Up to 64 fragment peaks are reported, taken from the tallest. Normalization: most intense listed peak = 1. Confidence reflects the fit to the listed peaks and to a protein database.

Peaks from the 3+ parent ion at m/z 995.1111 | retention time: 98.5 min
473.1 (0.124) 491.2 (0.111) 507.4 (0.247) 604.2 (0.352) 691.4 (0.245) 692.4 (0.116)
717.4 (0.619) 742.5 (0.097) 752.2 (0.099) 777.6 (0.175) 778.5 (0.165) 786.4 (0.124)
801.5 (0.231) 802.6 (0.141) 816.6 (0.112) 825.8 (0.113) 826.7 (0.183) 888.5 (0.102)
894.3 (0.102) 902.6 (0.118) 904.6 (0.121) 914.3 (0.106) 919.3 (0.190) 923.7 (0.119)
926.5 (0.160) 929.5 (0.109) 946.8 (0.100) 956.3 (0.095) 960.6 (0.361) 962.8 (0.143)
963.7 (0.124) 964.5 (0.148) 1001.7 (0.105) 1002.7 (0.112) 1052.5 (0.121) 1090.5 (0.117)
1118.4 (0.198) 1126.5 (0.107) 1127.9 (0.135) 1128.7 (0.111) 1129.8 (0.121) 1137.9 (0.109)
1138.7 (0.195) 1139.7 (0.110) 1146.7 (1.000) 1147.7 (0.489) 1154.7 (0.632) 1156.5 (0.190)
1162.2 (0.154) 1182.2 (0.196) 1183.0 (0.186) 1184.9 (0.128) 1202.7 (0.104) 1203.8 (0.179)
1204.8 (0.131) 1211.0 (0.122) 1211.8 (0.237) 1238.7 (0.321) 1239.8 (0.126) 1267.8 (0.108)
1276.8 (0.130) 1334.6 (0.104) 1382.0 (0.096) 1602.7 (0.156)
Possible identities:
- VAAPEGYDC[Carbamidomethyl]YFDN[Deamidated]VGGEFSNVAITQMK (confidence 0.60)
- VAAPEGYDC[Carbamidomethyl]YFDNVGGEFSNVAITQMK with an M+1 precursor (confidence 0.15)
The extra dalton could be deamidation or an isotope peak.
Neutral mass: 2982.311 Da
Ions assigned, taking the likeliest candidate: y(4) = 507.4; y(6) or y(13)++ = 691.4; y(8) = 904.6; b(17)++ = 923.7; y(17)++ = 929.5; b(10) = 1126.5; y(10) = 1138.7; y(10) 13C = 1139.7; b(21)++ = 1146.7; b(23)++ = 1238.7; y(11) = 1267.8; b(14) = 1602.7

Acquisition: The peptides come from proteins digested with trypsin. Precursors were fragmented using CID; instrument: LTQ Orbitrap Velos. Expect fragment mass errors of up to 0.5 m/z.